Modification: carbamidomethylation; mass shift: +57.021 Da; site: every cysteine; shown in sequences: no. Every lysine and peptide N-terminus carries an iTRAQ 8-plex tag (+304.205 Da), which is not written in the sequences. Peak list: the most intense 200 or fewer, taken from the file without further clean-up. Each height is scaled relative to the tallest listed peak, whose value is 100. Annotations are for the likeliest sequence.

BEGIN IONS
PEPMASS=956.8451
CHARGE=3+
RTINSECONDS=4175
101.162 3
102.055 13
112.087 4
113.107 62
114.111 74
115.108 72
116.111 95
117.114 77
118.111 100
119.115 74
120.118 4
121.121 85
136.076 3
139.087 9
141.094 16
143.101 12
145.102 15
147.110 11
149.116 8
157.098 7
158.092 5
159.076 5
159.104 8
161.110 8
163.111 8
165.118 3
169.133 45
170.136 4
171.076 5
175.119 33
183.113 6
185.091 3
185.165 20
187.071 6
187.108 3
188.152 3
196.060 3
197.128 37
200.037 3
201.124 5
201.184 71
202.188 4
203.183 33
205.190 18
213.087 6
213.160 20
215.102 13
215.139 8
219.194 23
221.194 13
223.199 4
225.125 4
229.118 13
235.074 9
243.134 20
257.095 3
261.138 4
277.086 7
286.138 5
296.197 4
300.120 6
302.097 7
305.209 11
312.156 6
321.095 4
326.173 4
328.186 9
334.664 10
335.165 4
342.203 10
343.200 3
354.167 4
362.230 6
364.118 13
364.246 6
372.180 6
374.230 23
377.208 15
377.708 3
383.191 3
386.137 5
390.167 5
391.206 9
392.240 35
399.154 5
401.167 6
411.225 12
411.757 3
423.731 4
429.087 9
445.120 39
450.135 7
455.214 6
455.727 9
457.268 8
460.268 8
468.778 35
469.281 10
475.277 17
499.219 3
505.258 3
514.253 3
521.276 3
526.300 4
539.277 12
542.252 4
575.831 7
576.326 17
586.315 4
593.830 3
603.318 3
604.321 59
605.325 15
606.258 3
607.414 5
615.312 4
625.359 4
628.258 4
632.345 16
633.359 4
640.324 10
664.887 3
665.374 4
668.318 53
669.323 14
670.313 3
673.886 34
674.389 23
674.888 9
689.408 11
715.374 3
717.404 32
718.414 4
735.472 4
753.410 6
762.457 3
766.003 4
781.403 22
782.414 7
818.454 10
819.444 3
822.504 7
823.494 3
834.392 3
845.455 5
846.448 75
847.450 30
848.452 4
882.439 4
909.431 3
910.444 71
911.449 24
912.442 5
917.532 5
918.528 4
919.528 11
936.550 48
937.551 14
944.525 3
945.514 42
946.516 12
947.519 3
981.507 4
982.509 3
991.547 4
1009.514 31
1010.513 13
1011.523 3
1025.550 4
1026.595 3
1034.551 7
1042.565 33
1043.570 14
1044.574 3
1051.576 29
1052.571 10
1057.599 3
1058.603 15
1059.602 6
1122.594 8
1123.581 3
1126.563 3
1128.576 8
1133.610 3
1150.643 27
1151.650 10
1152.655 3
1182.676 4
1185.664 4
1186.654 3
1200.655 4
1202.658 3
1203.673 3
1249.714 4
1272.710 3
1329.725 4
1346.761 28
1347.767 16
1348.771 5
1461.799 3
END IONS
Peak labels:
  175.12 y1
  607.41 y2
  735.47 y3
  822.50 y4
  411.76 y4(2+)
  936.55 y5
  468.78 y5(2+)
  1051.58 y6
  1150.64 y7
  1249.71 y8
  625.36 y8(2+)
  1346.76 y9
  673.89 y9(2+)
  1461.80 y10
  392.24 b1
  539.28 b2
  668.32 b3
  781.40 b4
  910.44 b5
  1009.51 b6
  1122.59 b7
  158.09 y1-NH3
  919.53 y5-NH3
  460.27 y5-NH3(2+)
  1034.55 y6-NH3
  1133.61 y7-NH3
  1329.73 y9-NH3
  665.37 y9-NH3(2+)
  475.28 b2-CH4SO
  604.32 b3-CH4SO
  717.40 b4-CH4SO
  846.45 b5-CH4SO
  945.51 b6-CH4SO
  1058.60 b7-CH4SO
  364.25 a1
  640.32 a3
  753.41 a4
  882.44 a5
  981.51 a6
  286.14 int. VDA
  296.20 int. PVV
  302.10 int. DAD
  312.16 int. DPV
  328.19 int. LVD
  342.20 int. IEV
  354.17 int. EIE-H2O
  372.18 int. EIE
  383.19 int. ADPV
  390.17 int. M[Oxidation]EI
  399.15 int. DADP
  401.17 int. VDAD
  411.23 int. DPVV
  102.06 imm. E
  112.09 imm. R-NH3
  305.21 intact tag
  113.11 reporter
  114.11 reporter
  115.11 reporter
  116.11 reporter
  117.11 reporter
  118.11 reporter
  119.12 reporter
  120.12 reporter
  121.12 reporter
  343.20 int. IEV isotope
  469.28 y5(2+) isotope
  605.33 b3-CH4SO isotope
  669.32 b3 isotope
  674.39 y9(2+) isotope
  674.89 y9(2+) 2nd isotope
  718.41 b4-CH4SO isotope
  782.41 b4 isotope
  823.49 y4 isotope
  847.45 b5-CH4SO isotope
  848.45 b5-CH4SO 2nd isotope
  911.45 b5 isotope
  912.44 b5 2nd isotope
  937.55 y5 isotope
  946.52 b6-CH4SO isotope
  947.52 b6-CH4SO 2nd isotope
  982.51 a6 isotope
  1010.51 b6 isotope
  1011.52 b6 2nd isotope
  1052.57 y6 isotope
  1059.60 b7-CH4SO isotope
  1123.58 b7 isotope
  1151.65 y7 isotope
  1152.66 y7 2nd isotope
  1347.77 y9 isotope
  1348.77 y9 2nd isotope
Sequence: SM[Oxidation]EIEVLVDADPVVDNSQKR
Posterior probability: 99%
Precursor error: -0.9 ppm
Explained intensity: 65%
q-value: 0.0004
Protein: Cytosolic acyl coenzyme A thioester hydrolase (Acot7, Q64559)
Position in protein: 304-323
Residues the ladder does not order: V8-A10

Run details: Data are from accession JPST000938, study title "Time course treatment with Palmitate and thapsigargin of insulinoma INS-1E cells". The sample was prepared from Rattus rattus. The sample: material: INS-1E insulinoma cells; strain: INS-1E. The enzyme used for digestion was trypsin. Which instrument and fragmentation? LTQ Orbitrap Velos and HCD.